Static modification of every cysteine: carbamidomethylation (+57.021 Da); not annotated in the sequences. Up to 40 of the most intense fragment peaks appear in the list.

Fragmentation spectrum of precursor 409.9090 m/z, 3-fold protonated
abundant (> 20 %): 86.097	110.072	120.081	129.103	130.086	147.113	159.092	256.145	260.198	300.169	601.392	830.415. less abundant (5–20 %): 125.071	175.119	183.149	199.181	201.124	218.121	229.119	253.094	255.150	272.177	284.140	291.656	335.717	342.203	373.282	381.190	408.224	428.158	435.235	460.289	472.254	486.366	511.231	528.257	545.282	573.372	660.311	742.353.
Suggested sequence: KHDFVDLIIK
Match probability: 99%
Other contenders: nothing close
Formula: C58H94N14O15 | Calculated mass: 1226.7023 Da | Error: +2.3 ppm | Matched intensity: 63% | Bonds covered: 7 of 9 | Protein: Serine/threonine-protein phosphatase 6 regulatory subunit 3 (PPP6R3, Q5H9R7) | Position in protein: 146-155 | Protein's organism: Homo sapiens | Neutral mass: 1226.705 Da | Stretches of unproven order: K1-D3
Annotated peaks: 147.113 [y1] | 260.198 [y2] | 373.282 [y3] | 486.366 [y4] | 601.392 [y5] | 381.190 [b3] | 528.257 [b4] | 742.353 [b6] | 129.103 [y1-H2O] | 130.086 [y1-NH3] | 125.071 [b2-NH3²⁺] | 511.231 [b4-NH3] | 201.124 [DL-CO internal] | 229.119 [DL internal] | 253.094 [HD internal] | 342.203 [DLI internal] | 86.097 [Imm-L/I] | 110.072 [Imm-H] | 120.081 [Imm-F]

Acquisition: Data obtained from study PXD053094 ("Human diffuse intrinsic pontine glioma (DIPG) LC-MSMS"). Taxonomy: Homo sapiens. Recorded for this sample: material: anti-Flag immunoprecipitate from whole-cell lysate; extract: Flag affinity pull-down, SDS-PAGE gel bands. The proteins underwent trypsin digestion. Which instrument and fragmentation? Q Exactive HF and HCD.